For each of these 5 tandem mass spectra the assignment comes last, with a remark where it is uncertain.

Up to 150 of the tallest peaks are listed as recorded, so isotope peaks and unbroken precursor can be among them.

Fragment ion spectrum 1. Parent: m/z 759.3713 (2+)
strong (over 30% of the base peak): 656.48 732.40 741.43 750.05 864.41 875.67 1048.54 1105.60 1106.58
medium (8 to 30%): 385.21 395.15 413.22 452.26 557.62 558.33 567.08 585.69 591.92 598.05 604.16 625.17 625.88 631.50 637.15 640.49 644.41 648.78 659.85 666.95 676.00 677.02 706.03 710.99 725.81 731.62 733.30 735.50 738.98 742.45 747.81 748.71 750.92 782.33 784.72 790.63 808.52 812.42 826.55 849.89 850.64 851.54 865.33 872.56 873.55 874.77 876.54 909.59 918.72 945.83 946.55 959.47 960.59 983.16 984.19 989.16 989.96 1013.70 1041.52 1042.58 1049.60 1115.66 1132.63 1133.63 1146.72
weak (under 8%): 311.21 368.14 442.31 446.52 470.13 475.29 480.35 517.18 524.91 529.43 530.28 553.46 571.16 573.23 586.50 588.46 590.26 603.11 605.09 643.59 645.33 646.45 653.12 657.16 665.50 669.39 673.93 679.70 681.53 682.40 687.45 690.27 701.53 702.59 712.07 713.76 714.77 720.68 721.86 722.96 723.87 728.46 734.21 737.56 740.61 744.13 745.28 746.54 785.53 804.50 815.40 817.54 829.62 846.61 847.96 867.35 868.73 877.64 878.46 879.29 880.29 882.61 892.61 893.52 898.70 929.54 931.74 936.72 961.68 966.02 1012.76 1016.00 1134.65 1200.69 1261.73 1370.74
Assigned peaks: 517.18 = y(5); 646.45 = y(6) +E; 804.50 = y(8) +AS; 1048.54 = y(10) +PF; 1105.60 = y(11) +G; 1261.73 = y(13) +GV; 631.50 = y(13)(2+); 666.95 = y(14)(2+) +A; 413.22 = b(6); 470.13 = b(7) +G; 872.56 = b(11); 395.15 = b(6)-H2O; 452.26 = b(7)-H2O; 385.21 = a(6); 442.31 = a(7); 750.05 = prec-H2O(2+); 1049.60 = y(10) 13C; 1106.58 = y(11) 13C
Leading candidate: GGAAGVGPFASEAAEAR
Reliability: 0.98
Theoretical neutral mass: 1516.7270 Da | Precursor mass error: +0.7 ppm | Backbone bonds with an ion: 7 of 16 | Protein match: Uracil-DNA glycosylase-like domain-containing protein (CHLRE_03g180100v5, A0A2K3DXQ7)

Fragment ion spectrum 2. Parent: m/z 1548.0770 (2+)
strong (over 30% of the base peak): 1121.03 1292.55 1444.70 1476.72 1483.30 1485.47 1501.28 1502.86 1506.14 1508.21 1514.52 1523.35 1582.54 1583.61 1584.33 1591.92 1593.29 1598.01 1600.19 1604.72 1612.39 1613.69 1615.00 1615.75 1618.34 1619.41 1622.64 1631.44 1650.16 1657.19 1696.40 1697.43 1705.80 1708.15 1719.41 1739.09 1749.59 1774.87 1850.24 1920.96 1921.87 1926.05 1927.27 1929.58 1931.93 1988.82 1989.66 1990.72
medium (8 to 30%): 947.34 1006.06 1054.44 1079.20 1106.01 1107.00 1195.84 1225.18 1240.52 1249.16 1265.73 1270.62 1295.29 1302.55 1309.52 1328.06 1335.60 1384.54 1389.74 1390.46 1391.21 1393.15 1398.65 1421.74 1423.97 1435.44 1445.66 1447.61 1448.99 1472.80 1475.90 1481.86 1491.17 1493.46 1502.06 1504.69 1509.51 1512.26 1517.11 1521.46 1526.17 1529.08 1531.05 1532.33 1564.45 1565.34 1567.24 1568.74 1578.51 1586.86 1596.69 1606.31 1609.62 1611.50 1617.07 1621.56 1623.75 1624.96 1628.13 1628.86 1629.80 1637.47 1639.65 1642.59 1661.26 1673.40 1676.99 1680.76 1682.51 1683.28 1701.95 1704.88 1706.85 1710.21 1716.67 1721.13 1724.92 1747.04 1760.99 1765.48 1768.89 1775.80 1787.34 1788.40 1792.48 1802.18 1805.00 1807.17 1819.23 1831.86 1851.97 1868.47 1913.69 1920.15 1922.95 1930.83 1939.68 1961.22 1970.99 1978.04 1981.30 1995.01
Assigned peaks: -
Leading candidate: unassigned

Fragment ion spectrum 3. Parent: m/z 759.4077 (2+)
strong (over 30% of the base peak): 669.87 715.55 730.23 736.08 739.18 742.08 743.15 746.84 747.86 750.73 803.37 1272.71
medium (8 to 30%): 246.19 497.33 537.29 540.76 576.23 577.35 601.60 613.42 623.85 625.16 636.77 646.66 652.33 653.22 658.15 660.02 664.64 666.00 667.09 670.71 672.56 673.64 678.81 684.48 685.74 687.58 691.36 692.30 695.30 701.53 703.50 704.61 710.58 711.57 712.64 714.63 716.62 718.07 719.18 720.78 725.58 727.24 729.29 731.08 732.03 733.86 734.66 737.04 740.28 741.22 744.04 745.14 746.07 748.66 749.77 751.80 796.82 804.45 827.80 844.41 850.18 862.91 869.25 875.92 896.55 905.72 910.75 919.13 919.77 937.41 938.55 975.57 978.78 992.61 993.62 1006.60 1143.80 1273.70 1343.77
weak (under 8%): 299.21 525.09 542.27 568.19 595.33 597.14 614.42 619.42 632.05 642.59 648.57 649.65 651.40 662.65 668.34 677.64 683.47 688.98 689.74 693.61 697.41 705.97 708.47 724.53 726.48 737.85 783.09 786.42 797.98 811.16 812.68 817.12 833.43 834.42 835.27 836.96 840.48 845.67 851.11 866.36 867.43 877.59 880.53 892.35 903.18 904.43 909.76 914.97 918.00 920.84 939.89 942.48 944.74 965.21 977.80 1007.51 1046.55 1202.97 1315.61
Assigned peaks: 246.19 = y(2) +AR; 803.37 = y(7); 667.09 = y(11)(2+); 299.21 = b(3) +GQI; 715.55 = b(6) +LFR; 812.68 = b(7) +P; 1006.60 = b(9) +GH; 1143.80 = b(10) +H; 1272.71 = b(11) +E; 1343.77 = b(12) +A; 786.42 = y(7)-NH3; 942.48 = y(8)-NH3; 542.27 = b(5)-NH3; 697.41 = b(6)-H2O; 750.73 = prec-H2O(2+); 716.62 = b(6) 13C; 804.45 = y(7) 13C; 1007.51 = b(9) 13C; 1273.70 = b(11) 13C
Leading candidate: GQILFRPGHHEAR
Reliability: 0.75

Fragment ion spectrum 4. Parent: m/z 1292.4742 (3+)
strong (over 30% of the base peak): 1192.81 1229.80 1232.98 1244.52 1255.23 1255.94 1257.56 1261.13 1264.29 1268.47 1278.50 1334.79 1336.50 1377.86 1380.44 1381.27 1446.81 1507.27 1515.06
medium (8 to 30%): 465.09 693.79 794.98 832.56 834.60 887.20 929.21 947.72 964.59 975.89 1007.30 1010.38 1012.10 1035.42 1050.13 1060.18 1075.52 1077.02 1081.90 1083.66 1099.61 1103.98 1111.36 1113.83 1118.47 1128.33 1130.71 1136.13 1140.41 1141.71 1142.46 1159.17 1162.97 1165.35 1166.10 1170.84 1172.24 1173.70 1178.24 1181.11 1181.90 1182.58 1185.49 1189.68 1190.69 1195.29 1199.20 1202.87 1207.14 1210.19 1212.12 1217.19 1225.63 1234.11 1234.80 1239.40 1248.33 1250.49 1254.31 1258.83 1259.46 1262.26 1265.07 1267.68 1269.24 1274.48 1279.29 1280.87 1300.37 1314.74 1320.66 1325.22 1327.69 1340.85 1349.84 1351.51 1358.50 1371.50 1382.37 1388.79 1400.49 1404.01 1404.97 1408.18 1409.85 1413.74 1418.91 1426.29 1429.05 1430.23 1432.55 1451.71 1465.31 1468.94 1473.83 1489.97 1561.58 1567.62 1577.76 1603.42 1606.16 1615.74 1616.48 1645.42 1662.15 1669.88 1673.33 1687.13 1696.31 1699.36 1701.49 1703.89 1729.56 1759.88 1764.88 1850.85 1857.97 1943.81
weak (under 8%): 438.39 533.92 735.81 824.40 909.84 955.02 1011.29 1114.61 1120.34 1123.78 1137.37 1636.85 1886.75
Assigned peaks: -
Leading candidate: unassigned

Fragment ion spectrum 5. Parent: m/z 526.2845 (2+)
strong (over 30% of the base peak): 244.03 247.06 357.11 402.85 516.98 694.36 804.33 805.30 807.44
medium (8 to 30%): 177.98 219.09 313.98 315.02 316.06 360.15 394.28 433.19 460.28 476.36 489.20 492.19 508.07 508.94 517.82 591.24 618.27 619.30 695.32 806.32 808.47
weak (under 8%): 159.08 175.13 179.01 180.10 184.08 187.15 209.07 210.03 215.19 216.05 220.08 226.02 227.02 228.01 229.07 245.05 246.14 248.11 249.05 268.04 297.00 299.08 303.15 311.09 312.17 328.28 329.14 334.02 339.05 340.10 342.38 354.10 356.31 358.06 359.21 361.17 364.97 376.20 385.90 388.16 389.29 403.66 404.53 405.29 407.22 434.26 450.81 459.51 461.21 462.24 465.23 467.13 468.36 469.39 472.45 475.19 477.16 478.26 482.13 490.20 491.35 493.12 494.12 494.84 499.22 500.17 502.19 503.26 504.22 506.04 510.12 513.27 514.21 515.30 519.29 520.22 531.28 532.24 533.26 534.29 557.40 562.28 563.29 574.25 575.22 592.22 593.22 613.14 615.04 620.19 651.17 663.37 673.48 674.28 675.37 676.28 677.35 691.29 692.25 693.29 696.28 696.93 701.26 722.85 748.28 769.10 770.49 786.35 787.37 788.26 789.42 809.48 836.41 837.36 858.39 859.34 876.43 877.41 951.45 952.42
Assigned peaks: -
Leading candidate: unassigned

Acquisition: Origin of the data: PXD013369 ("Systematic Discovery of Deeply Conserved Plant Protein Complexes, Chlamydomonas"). Sample source (organism): Chlamydomonas reinhardtii. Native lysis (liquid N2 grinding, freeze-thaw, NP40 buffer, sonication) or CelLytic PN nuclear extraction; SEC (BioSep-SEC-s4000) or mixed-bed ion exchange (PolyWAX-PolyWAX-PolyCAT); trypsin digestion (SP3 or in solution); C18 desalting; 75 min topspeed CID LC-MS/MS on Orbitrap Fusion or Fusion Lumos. Protein digestion was performed with trypsin. MS2 resolution: low (0.5 m/z tolerance).